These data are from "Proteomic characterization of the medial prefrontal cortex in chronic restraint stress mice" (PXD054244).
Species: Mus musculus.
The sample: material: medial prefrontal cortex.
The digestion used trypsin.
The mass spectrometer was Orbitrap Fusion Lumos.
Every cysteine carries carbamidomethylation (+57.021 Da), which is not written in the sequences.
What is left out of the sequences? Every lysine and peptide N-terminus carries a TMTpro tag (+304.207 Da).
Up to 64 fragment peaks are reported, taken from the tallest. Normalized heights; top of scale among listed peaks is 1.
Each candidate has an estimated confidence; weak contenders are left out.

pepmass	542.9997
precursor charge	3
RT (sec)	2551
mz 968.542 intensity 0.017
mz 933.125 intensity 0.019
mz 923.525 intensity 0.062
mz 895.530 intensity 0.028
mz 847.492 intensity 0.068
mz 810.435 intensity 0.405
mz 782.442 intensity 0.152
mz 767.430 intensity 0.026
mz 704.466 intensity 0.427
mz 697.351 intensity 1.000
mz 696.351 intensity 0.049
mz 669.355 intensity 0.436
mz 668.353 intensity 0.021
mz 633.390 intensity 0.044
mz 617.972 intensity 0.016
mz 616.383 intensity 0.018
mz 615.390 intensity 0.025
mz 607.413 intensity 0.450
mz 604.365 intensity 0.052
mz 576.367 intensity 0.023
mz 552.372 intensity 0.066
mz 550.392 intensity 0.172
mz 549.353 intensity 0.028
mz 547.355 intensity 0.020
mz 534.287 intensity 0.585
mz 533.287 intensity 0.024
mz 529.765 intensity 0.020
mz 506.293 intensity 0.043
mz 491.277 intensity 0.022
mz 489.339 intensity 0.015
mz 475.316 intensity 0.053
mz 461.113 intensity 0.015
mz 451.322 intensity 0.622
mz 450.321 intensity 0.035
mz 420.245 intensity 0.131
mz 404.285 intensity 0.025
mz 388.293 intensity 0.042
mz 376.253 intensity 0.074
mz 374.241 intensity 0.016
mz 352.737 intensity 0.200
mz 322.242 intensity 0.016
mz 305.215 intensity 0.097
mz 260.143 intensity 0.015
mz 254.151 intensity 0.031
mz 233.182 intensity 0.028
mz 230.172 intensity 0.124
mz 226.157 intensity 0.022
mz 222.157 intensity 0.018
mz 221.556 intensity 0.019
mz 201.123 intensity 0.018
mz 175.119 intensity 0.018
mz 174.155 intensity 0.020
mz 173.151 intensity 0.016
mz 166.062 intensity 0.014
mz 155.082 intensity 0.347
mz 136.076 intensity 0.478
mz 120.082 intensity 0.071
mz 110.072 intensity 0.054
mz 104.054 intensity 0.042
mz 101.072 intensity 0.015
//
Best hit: DNYLLPGVK
How sure: 99%
Mods: only the fixed ones; Molecular formula: C63[13C]14H125N13[15N]4O20; Mass error: +8.3 ppm; Backbone bonds with an ion: 8 of 8; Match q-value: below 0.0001; From protein: Metabotropic glutamate receptor 3 (Grm3, Q9QYS2); Residues: 82-90; Organism: Mus musculus; Measured neutral mass: 1625.977 Da
Peak identities:
Imm-Y	136.076
internal-PG	155.082
internal-PGV	254.151
tag ion	305.215
y4^2+	352.737
b1	420.245
y1	451.322
a2	506.293
b2	534.287
y7^2+	547.355
y2	550.392
y3	607.413
a3	669.355
b3	697.351
y4	704.466
a4	782.442
b4	810.435
a5	895.530
b5	923.525